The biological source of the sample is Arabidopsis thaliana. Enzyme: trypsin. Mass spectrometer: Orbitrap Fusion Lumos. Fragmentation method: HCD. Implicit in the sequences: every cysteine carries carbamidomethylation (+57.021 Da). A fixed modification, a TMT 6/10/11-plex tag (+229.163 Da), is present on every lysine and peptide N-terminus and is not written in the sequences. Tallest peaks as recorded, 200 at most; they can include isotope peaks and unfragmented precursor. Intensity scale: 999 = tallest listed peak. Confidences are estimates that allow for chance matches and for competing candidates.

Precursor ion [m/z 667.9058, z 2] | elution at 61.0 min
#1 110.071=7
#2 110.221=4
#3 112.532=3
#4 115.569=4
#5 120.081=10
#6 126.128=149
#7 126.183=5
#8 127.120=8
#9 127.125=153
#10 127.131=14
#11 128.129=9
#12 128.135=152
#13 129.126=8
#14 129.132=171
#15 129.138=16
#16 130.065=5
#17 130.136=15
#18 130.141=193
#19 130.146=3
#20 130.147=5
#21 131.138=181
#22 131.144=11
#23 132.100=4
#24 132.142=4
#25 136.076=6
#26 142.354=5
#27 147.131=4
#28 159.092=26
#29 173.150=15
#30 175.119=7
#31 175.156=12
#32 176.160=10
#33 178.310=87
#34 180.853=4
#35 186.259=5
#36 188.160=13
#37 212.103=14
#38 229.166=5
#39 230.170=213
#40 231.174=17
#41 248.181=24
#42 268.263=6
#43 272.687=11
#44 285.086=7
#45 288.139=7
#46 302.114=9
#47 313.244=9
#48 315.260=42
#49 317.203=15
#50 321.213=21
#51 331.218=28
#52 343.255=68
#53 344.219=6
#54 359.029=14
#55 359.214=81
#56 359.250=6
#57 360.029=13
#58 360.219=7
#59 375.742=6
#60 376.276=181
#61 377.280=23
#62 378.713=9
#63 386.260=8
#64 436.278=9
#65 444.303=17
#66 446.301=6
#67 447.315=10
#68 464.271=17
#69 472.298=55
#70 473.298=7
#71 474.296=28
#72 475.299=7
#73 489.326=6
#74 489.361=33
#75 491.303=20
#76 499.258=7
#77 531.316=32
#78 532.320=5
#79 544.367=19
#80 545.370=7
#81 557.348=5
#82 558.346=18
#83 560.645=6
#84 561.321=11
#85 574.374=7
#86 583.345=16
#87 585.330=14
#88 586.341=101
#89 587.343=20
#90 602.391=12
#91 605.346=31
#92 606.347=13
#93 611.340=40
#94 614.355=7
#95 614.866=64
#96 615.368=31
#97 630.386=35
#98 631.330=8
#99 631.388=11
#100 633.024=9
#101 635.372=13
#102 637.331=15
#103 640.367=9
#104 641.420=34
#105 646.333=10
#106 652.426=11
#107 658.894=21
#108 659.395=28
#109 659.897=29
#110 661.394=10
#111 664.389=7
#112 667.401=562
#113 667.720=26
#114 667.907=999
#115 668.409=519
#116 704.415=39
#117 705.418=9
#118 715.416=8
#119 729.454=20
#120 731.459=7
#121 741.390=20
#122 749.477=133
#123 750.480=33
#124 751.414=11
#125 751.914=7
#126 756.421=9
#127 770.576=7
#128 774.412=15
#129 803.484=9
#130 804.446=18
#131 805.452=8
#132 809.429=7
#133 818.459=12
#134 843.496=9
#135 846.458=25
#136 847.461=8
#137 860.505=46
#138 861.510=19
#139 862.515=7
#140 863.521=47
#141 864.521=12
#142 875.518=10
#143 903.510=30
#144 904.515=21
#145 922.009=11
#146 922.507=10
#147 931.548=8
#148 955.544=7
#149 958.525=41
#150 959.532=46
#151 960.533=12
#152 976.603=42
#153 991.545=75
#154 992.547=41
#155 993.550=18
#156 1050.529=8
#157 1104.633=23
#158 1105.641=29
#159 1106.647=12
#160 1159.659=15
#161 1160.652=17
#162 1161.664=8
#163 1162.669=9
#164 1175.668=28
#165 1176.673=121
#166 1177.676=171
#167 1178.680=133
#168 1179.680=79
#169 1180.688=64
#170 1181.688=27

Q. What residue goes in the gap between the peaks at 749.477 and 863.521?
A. The spacing comes out at 114.044. That corresponds to asparagine (N), residue mass 114.043.

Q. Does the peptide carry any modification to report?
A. No.

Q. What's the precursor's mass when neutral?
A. That works out to 1333.797 Da: (m/z − 1.00728) × 2.

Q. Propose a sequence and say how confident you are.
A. ELNPYLK 90%

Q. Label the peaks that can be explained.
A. reporter ion at 126.128, reporter ion at 127.120, reporter ion at 127.125, reporter ion at 127.131, reporter ion at 128.129, reporter ion at 128.135, reporter ion at 129.126, reporter ion at 129.132, reporter ion at 129.138, reporter ion at 130.136, reporter ion at 130.141, reporter ion at 130.146, reporter ion at 130.147, reporter ion at 131.138, reporter ion at 131.144, reporter ion M+1 at 132.142, imm(Y) at 136.076, cleaved tag at 230.170, cleaved tag M+1 at 231.174, a1 at 331.218, b1 at 359.214, y1-NH3 at 359.250, b1 M+1 at 360.219, y1 at 376.276, y1 M+1 at 377.280, a2 at 444.303, b2 at 472.298, b2 M+1 at 473.298, y2 at 489.361, a3 at 558.346, b3 at 586.341, b3 M+1 at 587.343, y3 at 652.426, precursor-NH3++ at 659.395, precursor-NH3++ M+1 at 659.897, precursor++ at 667.907, precursor++ M+1 at 668.409, y4 at 749.477, y4 M+1 at 750.480, a5 at 818.459, b5 at 846.458, b5 M+1 at 847.461, y5 at 863.521, y5 M+1 at 864.521, y6 at 976.603
Likely also present: IMGVVNDK (2+, m/z 667.40): b2 at 474.296, y2 at 491.303, b3 at 531.316, y3 at 605.346, b4 at 630.386, y4 at 704.415, b5 at 729.454, y5 at 803.484, b6 at 843.496, y6 at 860.505, b7 at 958.525, y7 at 991.545